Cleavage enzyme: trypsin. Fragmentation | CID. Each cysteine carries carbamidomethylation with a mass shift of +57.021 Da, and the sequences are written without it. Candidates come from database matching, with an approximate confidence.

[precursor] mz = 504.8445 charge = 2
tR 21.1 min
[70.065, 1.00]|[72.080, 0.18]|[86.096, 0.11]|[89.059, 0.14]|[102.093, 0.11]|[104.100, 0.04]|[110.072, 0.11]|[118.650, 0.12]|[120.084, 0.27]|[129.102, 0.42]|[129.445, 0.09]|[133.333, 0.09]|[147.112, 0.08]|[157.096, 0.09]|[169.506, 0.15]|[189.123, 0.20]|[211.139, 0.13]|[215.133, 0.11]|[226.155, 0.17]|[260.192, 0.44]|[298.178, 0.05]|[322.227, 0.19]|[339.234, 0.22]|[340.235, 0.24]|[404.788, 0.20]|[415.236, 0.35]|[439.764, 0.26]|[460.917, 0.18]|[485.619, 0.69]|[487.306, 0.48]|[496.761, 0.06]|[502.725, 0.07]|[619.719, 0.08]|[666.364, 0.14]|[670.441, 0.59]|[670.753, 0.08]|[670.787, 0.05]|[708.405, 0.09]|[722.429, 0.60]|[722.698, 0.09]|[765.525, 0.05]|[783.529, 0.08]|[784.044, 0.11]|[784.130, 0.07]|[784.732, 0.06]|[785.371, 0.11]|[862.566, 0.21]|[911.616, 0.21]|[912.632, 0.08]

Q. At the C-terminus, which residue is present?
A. Lysine [K].

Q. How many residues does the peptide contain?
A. 9 amino acid residues.

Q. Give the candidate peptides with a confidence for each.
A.
* KPLIVLTPK - 0.85
* PKLIVLTPK - 0.05
Two adjacent residues could be the other way round.

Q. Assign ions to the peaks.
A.
- imm P, 70.065
- imm V, 72.080
- imm L/I, 86.096
- y1-18, 129.102
- y1, 147.112
- b2, 226.155
- b3, 339.234
- y6, 670.441
- b7, 765.525
- y7, 783.529
- b8, 862.566